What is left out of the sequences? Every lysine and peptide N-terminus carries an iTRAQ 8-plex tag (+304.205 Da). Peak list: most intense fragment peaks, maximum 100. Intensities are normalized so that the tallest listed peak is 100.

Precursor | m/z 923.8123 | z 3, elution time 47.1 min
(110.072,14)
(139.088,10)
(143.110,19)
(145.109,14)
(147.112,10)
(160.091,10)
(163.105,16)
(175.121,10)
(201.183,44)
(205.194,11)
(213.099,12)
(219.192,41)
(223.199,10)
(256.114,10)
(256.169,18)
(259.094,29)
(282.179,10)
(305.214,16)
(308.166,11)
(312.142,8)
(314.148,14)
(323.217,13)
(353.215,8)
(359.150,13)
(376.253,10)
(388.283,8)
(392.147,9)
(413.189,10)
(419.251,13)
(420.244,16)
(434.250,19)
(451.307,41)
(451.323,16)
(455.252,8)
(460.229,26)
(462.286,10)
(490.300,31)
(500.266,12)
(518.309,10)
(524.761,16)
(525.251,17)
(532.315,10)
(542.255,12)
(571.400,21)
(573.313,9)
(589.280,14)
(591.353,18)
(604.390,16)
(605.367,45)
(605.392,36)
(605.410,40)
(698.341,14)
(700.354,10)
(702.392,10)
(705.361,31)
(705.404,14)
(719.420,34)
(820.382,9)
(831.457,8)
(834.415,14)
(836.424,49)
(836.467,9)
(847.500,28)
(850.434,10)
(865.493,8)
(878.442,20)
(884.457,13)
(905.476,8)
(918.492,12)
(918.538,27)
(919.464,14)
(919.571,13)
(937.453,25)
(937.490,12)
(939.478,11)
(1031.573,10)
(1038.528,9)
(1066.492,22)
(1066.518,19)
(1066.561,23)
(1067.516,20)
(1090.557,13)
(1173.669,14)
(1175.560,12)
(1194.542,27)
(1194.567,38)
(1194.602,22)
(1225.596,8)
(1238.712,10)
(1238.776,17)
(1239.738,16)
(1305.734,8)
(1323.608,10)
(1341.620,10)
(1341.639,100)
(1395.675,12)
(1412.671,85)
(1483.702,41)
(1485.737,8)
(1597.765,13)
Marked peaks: cleaved tag at 305.214, AQN internal at 314.148, b1 at 419.251, y1 at 451.323, b2 at 490.300, y3 at 605.392, b5 at 836.424, y5 at 847.500, y6 at 918.538, b6-18 at 919.464, b6 at 937.490, b7 at 1066.518, b7 13C at 1067.516, y9 at 1173.669, b8 at 1194.567, b9-18 at 1323.608, b9 at 1341.639, b10-17 at 1395.675, b10 at 1412.671, b11 at 1483.702
Possible peptides:
* NATNMTEQFAALAAIAQNPGK 99%
Modifications: only the fixed ones
Molecular formula: C106[13C]14H197N33[15N]2O37S
Calculated monoisotopic mass: 2768.4741 Da
Error: -21.3 ppm
Matched intensity: 33%
Bond coverage: 14 of 20
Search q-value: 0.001
Taxon: Arachis hypogaea
Observed mass: 2768.415 Da

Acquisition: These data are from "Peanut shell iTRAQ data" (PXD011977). The biological source of the sample is Arachis hypogaea. Sample conditions: run type: fraction series; material: shell; extract: high-pH reversed-phase peptide fraction; itraq channels: mixed treatment conditions. Digest: trypsin. The instrument was TripleTOF 5600.